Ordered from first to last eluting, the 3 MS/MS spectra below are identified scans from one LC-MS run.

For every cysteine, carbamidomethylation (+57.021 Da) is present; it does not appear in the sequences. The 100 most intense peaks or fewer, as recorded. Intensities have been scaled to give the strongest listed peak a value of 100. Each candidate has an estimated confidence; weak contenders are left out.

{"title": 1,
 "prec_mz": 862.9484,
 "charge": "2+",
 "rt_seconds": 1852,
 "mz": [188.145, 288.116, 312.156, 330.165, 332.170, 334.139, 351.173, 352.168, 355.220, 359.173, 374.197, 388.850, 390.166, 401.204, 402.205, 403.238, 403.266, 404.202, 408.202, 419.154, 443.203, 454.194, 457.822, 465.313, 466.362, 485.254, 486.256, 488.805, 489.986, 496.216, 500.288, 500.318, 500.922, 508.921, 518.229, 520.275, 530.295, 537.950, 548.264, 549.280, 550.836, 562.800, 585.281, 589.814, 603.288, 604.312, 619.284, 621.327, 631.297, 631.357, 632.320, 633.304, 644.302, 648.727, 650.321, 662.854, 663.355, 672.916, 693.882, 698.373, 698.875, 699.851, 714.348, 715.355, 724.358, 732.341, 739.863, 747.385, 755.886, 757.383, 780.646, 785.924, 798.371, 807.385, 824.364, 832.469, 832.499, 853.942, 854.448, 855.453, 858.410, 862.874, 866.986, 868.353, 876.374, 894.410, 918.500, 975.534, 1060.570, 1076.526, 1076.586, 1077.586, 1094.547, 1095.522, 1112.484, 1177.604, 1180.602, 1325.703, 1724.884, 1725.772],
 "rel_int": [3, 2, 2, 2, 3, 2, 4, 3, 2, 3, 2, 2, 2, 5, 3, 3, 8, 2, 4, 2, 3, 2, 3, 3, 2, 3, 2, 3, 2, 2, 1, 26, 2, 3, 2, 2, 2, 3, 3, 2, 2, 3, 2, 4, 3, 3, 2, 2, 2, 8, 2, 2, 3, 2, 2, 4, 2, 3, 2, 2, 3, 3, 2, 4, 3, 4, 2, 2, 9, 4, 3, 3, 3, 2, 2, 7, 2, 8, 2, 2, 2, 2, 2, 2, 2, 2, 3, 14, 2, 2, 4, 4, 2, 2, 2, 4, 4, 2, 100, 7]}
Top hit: LTDAFTTGSSIMPQKK [very strong, 99%]
Modifications: none; Protein's organism: Caulobacter vibrioides
Explained peaks:
* 288.12 = int. TDA
* 312.16 = b3-H2O
* 330.17 = b3
* 334.14 = int. DAF
* 401.20 = b4
* 403.27 = y3
* 485.25 = int. MPQK
* 500.32 = y4
* 520.28 = a5
* 548.26 = b5
* 631.30 = b6-H2O
* 631.36 = y5
* 662.85 = y12²⁺
* 663.36 = y12²⁺ iso1
* 698.37 = y13²⁺
* 698.88 = y13²⁺ iso1
* 732.34 = b7-H2O
* 755.89 = y14²⁺
* 807.39 = b8
* 853.94 = parent-H2O²⁺
* 854.45 = parent-H2O²⁺ iso1
* 894.41 = b9
* 918.50 = y8
* 975.53 = y9
* 1076.53 = b11-H2O
* 1076.59 = y10
* 1077.59 = y10 iso1
* 1094.55 = b11
* 1177.60 = y11
* 1724.88 = parent

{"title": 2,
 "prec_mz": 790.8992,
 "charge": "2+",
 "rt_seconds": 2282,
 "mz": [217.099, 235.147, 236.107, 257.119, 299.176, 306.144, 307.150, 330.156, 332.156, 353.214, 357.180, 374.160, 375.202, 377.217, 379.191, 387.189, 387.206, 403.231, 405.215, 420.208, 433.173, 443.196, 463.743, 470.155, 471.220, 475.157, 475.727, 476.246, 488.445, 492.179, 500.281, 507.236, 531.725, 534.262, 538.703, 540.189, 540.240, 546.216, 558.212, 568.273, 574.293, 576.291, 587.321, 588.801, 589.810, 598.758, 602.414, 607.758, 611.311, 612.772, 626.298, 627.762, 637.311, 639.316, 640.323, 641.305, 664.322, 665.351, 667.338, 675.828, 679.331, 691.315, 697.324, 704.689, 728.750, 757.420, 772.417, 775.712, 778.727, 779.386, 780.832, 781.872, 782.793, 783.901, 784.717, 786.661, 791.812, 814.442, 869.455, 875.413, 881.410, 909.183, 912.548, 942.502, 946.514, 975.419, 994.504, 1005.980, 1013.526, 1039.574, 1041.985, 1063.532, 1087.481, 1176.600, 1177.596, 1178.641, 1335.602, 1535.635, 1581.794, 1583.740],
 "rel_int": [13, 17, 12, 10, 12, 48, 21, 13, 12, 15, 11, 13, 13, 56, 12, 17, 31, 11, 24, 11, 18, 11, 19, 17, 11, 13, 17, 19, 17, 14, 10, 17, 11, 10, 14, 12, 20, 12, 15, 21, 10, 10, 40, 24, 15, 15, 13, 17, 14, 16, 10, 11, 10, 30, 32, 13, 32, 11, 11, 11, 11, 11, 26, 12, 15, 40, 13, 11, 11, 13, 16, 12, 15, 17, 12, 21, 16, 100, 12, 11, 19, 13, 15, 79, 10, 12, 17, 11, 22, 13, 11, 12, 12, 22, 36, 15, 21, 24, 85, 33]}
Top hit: AYAVYAGAGGLSLPDR [strong, 90%]
Modifications: none; Protein's organism: Caulobacter vibrioides
Explained peaks:
* 217.10 = b2-H2O
* 306.14 = b3
* 307.15 = b3 iso1
* 377.22 = a4
* 387.21 = y3
* 405.22 = b4
* 500.28 = y4
* 568.27 = b5
* 587.32 = y5
* 588.80 = y12²⁺
* 639.32 = b6
* 665.35 = y14-NH3²⁺
* 757.42 = y7
* 814.44 = y8
* 881.41 = b10
* 942.50 = y10
* 994.50 = b11
* 1013.53 = y11
* 1063.53 = b12-H2O
* 1176.60 = y12

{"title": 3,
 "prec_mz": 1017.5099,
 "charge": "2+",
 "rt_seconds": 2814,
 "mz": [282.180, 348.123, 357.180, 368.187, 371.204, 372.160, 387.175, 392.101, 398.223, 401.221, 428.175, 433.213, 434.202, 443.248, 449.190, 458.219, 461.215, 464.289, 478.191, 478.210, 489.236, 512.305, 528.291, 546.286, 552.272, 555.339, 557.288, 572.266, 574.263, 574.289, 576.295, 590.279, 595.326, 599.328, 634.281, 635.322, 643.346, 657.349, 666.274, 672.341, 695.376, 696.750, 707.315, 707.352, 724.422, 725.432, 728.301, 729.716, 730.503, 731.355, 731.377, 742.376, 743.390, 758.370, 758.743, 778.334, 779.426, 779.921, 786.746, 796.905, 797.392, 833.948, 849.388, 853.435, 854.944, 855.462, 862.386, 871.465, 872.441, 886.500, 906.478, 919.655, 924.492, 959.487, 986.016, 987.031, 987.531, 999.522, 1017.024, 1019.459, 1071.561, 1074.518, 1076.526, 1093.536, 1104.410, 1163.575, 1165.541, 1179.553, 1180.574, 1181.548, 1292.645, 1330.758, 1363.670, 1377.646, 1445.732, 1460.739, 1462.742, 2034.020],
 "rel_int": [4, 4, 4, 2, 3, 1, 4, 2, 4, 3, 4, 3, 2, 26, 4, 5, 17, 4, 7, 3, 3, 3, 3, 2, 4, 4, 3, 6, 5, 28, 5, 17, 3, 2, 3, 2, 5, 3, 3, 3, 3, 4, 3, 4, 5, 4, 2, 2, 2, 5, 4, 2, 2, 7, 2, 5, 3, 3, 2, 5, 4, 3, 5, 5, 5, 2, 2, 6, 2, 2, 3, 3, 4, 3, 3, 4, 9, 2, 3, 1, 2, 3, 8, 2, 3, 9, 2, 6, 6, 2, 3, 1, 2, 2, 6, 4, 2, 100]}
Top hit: TDILMPALSPTM[Oxidation]EEGTLAK [strong, 90%]
Modifications: oxidation on M12; Protein's organism: Caulobacter vibrioides
Explained peaks:
* 443.25 = b4
* 489.24 = y9-H2O²⁺
* 574.29 = b5
* 590.28 = y11²⁺
* 742.38 = b7
* 855.46 = b8
* 924.49 = b9-H2O
* 1074.52 = y10-H2O
* 1179.55 = y11
* 1292.65 = y12
* 1363.67 = y13
* 1460.74 = y14
* 2034.02 = parent

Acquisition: Sample source (organism): Caulobacter vibrioides NA1000. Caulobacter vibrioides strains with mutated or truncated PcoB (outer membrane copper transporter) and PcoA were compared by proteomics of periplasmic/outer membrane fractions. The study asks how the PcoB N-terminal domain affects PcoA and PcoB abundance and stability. The sample: strain: NA1000; medium: PYE. Enzyme used for proteolysis: trypsin. Tandem mass spectra were obtained on timsTOF Pro.